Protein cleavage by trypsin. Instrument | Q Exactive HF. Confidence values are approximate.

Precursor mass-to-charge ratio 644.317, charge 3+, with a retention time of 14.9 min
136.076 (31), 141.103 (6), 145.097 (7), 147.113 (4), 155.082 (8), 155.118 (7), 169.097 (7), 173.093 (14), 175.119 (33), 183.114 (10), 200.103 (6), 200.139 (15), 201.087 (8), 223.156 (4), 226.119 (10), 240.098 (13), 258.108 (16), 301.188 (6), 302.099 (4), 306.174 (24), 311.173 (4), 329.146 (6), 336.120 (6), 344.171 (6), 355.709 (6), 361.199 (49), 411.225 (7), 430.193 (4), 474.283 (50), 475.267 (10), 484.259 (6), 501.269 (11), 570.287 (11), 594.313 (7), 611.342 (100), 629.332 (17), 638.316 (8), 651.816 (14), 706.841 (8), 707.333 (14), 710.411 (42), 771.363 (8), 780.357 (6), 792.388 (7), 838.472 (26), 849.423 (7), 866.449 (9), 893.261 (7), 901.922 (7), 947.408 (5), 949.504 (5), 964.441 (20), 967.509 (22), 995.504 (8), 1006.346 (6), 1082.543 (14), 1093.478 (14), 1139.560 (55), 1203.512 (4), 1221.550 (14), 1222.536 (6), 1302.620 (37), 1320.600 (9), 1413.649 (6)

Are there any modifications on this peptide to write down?
No.

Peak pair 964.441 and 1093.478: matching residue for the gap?
The distance between the peaks is 129.037, which fits the residue mass of glutamate (E), 129.043.

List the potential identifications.
- KATAEQYGDEQVHIWR, 0.99

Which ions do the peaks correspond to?
| m/z | ion |
|---|---|
| 136.08 | immonium Y |
| 145.10 | internal AT-CO |
| 155.08 | internal AT-H2O |
| 173.09 | internal AT |
| 175.12 | y1 |
| 183.11 | b2-NH3 |
| 200.14 | b2 |
| 201.09 | internal AE |
| 240.10 | internal EQ-H2O |
| 258.11 | internal EQ |
| 301.19 | b3 |
| 302.10 | internal GDE |
| 306.17 | y4++ |
| 329.15 | internal AEQ |
| 336.12 | internal YGD |
| 344.17 | y2-NH3 |
| 355.71 | y5++ |
| 361.20 | y2 |
| 411.23 | y6-NH3++ |
| 430.19 | internal TAEQ |
| 474.28 | y3 |
| 484.26 | y7++ |
| 501.27 | b5 |
| 570.29 | y9++ |
| 594.31 | y4-NH3 |
| 611.34 | y4 |
| 629.33 | b6 |
| 638.32 | precursor-H2O+++ |
| 651.82 | y10++ |
| 706.84 | y11-H2O++ |
| 707.33 | y11-NH3++ |
| 710.41 | y5 |
| 771.36 | y12-H2O++ |
| 780.36 | y12++ |
| 792.39 | b7 |
| 838.47 | y6 |
| 849.42 | b8 |
| 901.92 | y15++ |
| 947.41 | b9-NH3 |
| 949.50 | y7-H2O |
| 964.44 | b9 |
| 967.51 | y7 |
| 1082.54 | y8 |
| 1093.48 | b10 |
| 1139.56 | y9 |
| 1203.51 | b11-H2O |
| 1221.55 | b11 |
| 1302.62 | y10 |
| 1320.60 | b12 |
| 1413.65 | y11-NH3 |

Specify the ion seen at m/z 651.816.
m/z 651.816 is assigned as y10++, that is, the last 10 residues (YGDEQVHIWR), charge 2+.

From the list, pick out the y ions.
y1, y2, y3, y4, y5, y6, y7, y8, y9, y10, y12 and y15.